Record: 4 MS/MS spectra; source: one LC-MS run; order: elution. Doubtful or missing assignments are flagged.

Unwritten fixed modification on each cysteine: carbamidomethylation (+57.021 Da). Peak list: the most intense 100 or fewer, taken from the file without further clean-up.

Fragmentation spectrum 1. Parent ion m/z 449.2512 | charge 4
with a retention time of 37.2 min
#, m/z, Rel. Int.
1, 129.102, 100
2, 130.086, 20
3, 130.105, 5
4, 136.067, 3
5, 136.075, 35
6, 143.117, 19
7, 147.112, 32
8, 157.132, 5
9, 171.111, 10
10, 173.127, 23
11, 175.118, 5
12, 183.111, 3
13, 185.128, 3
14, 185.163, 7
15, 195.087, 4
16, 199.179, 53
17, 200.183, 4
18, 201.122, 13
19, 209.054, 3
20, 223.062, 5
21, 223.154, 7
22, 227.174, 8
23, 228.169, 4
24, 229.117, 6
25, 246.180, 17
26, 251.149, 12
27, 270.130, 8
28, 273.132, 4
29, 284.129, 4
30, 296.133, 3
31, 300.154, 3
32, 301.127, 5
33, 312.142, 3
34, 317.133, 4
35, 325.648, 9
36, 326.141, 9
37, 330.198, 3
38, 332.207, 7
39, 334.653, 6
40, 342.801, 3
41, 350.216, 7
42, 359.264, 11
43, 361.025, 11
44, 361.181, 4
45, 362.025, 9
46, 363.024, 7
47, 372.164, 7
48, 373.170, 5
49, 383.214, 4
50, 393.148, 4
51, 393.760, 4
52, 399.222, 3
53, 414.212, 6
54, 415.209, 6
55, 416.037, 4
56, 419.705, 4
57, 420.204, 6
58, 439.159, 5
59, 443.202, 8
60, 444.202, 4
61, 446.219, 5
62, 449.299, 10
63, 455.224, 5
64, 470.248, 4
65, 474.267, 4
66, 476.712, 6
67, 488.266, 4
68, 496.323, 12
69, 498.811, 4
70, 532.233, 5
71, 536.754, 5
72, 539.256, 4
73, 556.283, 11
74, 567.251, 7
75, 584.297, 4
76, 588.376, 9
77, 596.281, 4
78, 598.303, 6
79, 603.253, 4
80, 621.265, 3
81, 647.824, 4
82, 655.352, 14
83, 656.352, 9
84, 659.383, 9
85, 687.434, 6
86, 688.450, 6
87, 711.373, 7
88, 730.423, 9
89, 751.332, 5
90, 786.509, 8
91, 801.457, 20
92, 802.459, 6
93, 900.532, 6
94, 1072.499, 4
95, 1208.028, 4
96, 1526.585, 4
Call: LLKEN[Deamidated]GHTVAAYHLVK, probable
Elemental formula: C82H132N22O23
Calculated monoisotopic mass: 1792.9836 Da
Mass error: -4.4 ppm
Explained intensity: 49%
Protein's organism: Nitrospira moscoviensis
Precursor neutral mass: 1792.976 Da
Residues whose order the peaks leave open: K3-N5, G6-T8
What each peak is: y1 147.112, y2 246.180, y3 359.264, y4 496.323, y5 659.383, y5 2+ 330.198, y6 730.423, y7 801.457, y8 900.532, y11 3+ 399.222, b2 227.174, y1-H2O 129.102, y1-NH3 130.086, y2-H2O 228.169, b9-H2O 2+ 488.266, a2 199.179, internal-GHT 296.133, internal-HLV 350.216, internal-AYH 372.164, internal-KEN[Deamidated] 373.170, internal-YHL 414.212, internal-EN[Deamidated]GH 439.159, internal-AAYH 443.202, Y immonium 136.075, y1-H2O isotope 130.105, a2 isotope 200.183, internal-AAYH isotope 444.202, y7 isotope 802.459

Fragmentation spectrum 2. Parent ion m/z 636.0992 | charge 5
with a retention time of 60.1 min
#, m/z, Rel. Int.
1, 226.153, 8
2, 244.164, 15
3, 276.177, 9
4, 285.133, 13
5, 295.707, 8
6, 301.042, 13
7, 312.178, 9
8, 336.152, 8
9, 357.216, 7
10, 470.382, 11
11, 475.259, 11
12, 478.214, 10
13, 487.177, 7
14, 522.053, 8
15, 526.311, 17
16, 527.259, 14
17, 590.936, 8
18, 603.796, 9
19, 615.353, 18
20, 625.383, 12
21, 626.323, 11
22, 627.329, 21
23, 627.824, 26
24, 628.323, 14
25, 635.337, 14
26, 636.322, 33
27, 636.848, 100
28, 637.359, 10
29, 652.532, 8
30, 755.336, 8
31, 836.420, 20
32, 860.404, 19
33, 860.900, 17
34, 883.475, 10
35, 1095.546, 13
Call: FHLEPMETPVCHM[Oxidation]AVVADPDGNSVTIHR picked at isotope +1, possible; else FHLEPM[Oxidation]ETPVCHMAVVADPDGNSVTIHR picked at isotope +1, possible
Protein's organism: Nitrospira moscoviensis
Precursor neutral mass: 3175.460 Da (M+1 peak)
What each peak is, assuming the first: y2 312.178, y4 526.311, y5 625.383, y8 883.475, y10 1095.546, b2 285.133, b4 527.259

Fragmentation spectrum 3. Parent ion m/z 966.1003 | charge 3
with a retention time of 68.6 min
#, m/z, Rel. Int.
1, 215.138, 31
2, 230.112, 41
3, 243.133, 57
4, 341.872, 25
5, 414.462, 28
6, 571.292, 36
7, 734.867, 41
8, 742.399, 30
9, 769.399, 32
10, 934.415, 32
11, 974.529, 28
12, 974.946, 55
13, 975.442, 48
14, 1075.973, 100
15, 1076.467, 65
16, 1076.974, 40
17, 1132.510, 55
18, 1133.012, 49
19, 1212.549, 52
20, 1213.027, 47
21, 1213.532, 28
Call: LETQCISDMFSDDRNTVNPTPNGQR picked at isotope +1, probable
Elemental formula: C117H187N37O45S2
Calculated monoisotopic mass: 2894.2923 Da
Explained intensity: 76%
Protein's organism: Nitrospira moscoviensis
Precursor neutral mass: 2895.279 Da (M+1 peak)
Residues whose order the peaks leave open: L1-E2, T3-Q4, S7-D8, M9-D12, D13-N18, P19-T20, P21-R25
What each peak is: y5 571.292, y7 769.399, y13 2+ 734.867, y17 2+ 974.946, y19 2+ 1075.973, y20 2+ 1132.510, y21 2+ 1212.549, b2 243.133, a2 215.138, internal-TQ 230.112, y17 2+ isotope 975.442, y19 2+ isotope 1076.467, y19 2+ 2nd isotope 1076.974, y20 2+ isotope 1133.012

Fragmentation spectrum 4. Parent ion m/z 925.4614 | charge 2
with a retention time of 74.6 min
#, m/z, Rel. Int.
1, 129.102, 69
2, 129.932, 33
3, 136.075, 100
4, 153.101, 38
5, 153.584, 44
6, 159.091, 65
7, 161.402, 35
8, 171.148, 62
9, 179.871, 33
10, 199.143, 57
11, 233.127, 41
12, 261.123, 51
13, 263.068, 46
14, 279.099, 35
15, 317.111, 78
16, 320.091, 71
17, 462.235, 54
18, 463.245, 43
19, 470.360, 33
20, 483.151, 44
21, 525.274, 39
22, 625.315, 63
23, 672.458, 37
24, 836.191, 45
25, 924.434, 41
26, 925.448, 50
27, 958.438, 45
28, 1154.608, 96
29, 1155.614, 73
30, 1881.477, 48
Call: DM[Oxidation]GYLVPLDAQINNAAK picked at isotope +1, likely
Precursor neutral mass: 1848.908 Da (M+1 peak)
What each peak is: y11 1154.608, b2 263.068, b3 320.091, b4 483.151, y1-H2O 129.102, Y immonium 136.075, y11 isotope 1155.614

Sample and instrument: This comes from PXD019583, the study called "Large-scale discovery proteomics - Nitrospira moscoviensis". The material is from Nitrospira moscoviensis. The sample: run type: fraction series; strain: M-1; genome: NZ_CP011801.1; material: cells; medium: NOB mineral salts medium with nitrite; setting: membrane bioreactor, steady state; extract: soluble protein fraction, high pH reversed-phase fractionated; fraction: high pH fraction 5. Proteolytic enzyme: trypsin. MS instrument: Q Exactive.